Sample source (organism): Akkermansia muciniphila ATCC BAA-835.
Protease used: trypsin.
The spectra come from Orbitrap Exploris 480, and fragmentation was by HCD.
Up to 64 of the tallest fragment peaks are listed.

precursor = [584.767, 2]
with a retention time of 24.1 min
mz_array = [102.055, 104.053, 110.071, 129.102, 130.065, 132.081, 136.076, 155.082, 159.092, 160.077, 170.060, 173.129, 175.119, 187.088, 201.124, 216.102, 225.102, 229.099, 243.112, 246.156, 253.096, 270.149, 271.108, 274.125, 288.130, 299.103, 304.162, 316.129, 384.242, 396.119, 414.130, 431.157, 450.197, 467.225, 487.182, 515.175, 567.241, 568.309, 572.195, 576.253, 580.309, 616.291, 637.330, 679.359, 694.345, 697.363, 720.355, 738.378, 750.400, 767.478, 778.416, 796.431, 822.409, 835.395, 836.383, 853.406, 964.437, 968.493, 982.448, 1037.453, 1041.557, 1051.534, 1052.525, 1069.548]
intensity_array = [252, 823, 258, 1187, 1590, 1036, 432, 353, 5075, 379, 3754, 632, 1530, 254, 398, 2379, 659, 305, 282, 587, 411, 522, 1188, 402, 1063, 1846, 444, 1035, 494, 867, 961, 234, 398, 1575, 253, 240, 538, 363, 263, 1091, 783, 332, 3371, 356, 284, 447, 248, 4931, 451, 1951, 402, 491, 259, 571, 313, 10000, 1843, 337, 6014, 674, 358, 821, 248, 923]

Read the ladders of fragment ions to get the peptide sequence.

Precursor m/z 584.767 at 2+ works out to 1167.519 Da neutral mass.

The y-ion series, read from the C-terminus, with a start of 19.018 (water plus a proton):
y1 175.119: +156.101 = R
y2 304.162: +129.043 = E
y3 467.225: +163.063 = Y
y4 580.309: +113.084 = L/I
y5 637.330: +57.021 = G
y6 738.378: +101.048 = T
y7 853.406: +115.028 = D
y8 982.448: +129.042 = E
The whole peptide (MH+) lies 186.08 above the last y ion, matching W

The b series is read from the N-terminus and starts from a proton (1.007):
b2 316.129: +315.122 = a gap (could be E + W, in either order)
b3 431.157: +115.028 = D

With a calculated mass of 1167.520 Da, WEDTGLYER is the matched peptide. The mass differences alone cannot distinguish L from I.

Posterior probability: 0.99
Assignments: 102.055 is imm. E | 136.076 is imm. Y | 159.092 is imm. W | 175.119 is y1 | 304.162 is y2 | 316.129 is b2 | 431.157 is b3 | 450.197 is y3-NH3 | 467.225 is y3 | 576.253 is precursor-NH3++ | 580.309 is y4 | 637.330 is y5 | 738.378 is y6 | 835.395 is y7-H2O | 836.383 is y7-NH3 | 853.406 is y7 | 964.437 is y8-H2O | 982.448 is y8